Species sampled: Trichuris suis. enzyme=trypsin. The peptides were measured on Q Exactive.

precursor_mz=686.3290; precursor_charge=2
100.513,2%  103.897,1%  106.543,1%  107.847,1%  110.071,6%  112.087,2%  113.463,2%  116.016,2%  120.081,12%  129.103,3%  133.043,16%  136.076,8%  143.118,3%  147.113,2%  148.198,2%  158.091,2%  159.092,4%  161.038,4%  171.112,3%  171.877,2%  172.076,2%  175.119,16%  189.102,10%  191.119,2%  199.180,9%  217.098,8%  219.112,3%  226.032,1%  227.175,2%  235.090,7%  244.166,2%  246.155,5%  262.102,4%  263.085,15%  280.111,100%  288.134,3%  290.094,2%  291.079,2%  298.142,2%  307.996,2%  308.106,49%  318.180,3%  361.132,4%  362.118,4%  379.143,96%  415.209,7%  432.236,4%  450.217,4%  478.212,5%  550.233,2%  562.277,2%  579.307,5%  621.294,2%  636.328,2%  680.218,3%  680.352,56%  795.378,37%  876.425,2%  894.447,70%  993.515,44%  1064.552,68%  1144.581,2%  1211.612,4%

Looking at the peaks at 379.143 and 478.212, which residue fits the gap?
They sit 99.069 apart, and that matches valine (V) (residue mass 99.068).

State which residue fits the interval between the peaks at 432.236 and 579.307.
Observed 147.071, residue mass 147.068, matched to phenylalanine (F).

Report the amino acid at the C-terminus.
Arginine, written R.

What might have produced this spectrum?
C(cam)FAVVDTFWAR (confidence 0.99)

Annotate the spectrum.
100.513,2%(unassigned)  103.897,1%(unassigned)  106.543,1%(unassigned)  107.847,1%(unassigned)  110.071,6%(unassigned)  112.087,2%(imm. R-NH3)  113.463,2%(unassigned)  116.016,2%(unassigned)  120.081,12%(imm. F)  129.103,3%(unassigned)  133.043,16%(a1)  136.076,8%(unassigned)  143.118,3%(int(AV-CO))  147.113,2%(unassigned)  148.198,2%(unassigned)  158.091,2%(y1-NH3)  159.092,4%(imm. W)  161.038,4%(unassigned)  171.112,3%(int(AV))  171.877,2%(unassigned)  172.076,2%(unassigned)  175.119,16%(y1)  189.102,10%(unassigned)  191.119,2%(int(FA-CO))  199.180,9%(unassigned)  217.098,8%(unassigned)  219.112,3%(int(FA))  226.032,1%(unassigned)  227.175,2%(unassigned)  235.090,7%(unassigned)  244.166,2%(unassigned)  246.155,5%(y2)  262.102,4%(unassigned)  263.085,15%(unassigned)  280.111,100%(a2)  288.134,3%(unassigned)  290.094,2%(b2-H2O)  291.079,2%(unassigned)  298.142,2%(unassigned)  307.996,2%(unassigned)  308.106,49%(b2)  318.180,3%(int(FAV))  361.132,4%(b3-H2O)  362.118,4%(unassigned)  379.143,96%(b3)  415.209,7%(y3-NH3)  432.236,4%(y3)  450.217,4%(a4)  478.212,5%(b4)  550.233,2%(int(DTFW))  562.277,2%(y4-NH3)  579.307,5%(y4)  621.294,2%(unassigned)  636.328,2%(unassigned)  680.218,3%(unassigned)  680.352,56%(y5)  795.378,37%(y6)  876.425,2%(unassigned)  894.447,70%(y7)  993.515,44%(y8)  1064.552,68%(y9)  1144.581,2%(unassigned)  1211.612,4%(y10)